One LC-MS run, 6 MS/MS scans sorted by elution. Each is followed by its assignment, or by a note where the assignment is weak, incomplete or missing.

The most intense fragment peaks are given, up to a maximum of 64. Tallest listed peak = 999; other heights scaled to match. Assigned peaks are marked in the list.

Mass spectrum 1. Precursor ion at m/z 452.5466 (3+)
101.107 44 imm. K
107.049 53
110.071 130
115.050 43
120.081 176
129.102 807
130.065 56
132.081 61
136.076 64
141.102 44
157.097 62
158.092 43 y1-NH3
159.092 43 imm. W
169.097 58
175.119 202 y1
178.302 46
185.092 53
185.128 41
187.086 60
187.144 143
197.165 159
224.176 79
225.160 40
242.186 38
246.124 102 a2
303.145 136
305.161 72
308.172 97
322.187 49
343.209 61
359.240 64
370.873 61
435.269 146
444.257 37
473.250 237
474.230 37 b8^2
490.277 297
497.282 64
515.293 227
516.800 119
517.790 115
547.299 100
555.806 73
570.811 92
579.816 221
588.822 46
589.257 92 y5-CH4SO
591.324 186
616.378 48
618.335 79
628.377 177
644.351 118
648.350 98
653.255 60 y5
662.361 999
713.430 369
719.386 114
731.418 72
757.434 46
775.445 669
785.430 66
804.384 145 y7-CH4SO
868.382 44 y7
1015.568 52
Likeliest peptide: SWTLSKDEM[Oxidation]SR, 0.55

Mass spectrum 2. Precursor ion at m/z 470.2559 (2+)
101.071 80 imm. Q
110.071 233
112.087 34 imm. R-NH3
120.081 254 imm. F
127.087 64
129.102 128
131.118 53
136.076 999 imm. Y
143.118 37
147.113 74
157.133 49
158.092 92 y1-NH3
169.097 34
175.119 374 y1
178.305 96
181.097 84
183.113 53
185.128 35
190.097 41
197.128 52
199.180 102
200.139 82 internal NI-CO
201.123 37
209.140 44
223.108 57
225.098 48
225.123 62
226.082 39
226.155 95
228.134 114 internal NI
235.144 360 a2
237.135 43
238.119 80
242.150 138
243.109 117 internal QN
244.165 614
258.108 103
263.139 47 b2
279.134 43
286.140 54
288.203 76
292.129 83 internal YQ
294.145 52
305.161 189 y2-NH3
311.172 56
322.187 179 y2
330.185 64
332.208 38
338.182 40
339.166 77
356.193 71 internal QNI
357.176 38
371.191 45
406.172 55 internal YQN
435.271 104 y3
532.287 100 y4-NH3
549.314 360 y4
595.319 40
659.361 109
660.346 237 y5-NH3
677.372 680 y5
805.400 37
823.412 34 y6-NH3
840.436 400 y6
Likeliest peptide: VYQNIFR, 0.98
Modifications: none | Mass error: -0.2 ppm

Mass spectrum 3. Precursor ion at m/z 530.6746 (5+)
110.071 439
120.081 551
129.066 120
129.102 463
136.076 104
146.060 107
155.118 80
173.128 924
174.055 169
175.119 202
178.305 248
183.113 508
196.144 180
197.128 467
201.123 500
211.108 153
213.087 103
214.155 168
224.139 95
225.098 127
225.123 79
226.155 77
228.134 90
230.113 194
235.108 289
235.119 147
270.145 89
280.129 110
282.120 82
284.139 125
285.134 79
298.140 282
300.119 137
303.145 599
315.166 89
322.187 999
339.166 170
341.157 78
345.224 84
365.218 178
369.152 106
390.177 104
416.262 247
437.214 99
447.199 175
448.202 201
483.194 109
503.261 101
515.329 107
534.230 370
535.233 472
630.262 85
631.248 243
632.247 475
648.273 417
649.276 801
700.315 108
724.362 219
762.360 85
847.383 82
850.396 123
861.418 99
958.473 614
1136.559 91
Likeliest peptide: no peptide assigned

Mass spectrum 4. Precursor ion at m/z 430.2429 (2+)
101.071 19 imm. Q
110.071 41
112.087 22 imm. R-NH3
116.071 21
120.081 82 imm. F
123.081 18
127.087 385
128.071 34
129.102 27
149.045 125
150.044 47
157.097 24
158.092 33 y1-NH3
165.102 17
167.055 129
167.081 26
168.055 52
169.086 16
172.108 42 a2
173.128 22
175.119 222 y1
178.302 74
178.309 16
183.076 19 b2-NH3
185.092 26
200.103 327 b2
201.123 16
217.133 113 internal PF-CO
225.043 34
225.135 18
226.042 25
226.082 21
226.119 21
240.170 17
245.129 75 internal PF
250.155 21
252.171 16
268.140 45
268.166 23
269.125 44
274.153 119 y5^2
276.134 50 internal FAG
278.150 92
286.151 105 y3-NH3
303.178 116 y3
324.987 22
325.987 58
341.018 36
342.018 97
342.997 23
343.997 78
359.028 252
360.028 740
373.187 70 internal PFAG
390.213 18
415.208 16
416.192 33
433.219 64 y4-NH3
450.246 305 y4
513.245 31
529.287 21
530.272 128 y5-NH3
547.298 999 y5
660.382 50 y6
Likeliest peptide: AQIPFAGR, 0.90
Modifications: none | Mass error: +0.1 ppm

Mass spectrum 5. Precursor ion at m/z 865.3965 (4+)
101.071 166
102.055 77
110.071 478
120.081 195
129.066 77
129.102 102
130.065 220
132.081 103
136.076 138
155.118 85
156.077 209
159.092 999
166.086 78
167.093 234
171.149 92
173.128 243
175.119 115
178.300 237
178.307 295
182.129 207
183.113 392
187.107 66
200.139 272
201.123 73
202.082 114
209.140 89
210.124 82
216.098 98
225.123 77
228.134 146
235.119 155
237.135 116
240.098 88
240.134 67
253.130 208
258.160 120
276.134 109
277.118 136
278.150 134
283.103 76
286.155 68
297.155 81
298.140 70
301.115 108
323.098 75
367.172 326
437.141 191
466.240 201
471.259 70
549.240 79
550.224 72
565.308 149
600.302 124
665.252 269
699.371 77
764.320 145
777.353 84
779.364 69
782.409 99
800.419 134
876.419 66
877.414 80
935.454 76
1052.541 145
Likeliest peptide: unknown

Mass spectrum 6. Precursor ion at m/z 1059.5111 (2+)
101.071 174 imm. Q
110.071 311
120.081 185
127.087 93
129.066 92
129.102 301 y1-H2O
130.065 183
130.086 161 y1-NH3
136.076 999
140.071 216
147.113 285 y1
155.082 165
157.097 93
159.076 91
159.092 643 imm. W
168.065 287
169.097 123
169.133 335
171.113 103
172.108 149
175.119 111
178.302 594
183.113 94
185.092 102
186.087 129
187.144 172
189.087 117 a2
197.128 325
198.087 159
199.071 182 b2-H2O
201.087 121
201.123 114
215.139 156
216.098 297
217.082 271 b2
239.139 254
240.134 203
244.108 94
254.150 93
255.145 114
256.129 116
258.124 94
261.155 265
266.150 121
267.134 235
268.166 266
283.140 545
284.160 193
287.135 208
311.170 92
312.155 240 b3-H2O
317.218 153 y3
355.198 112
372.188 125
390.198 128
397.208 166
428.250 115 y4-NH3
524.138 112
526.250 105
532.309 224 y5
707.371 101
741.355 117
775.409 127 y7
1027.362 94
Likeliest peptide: DTLGSAWSPVAEEGWSQAVK, 0.85
Modifications: none | Mass error: +0.5 ppm

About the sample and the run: The sample under study is from Scylla paramamosain. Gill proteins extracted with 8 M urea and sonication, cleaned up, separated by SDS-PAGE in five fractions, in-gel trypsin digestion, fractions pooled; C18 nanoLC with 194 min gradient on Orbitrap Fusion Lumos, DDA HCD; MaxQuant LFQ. Enzyme used for proteolysis: trypsin. Instrument: Orbitrap Fusion Lumos (fragmentation by HCD).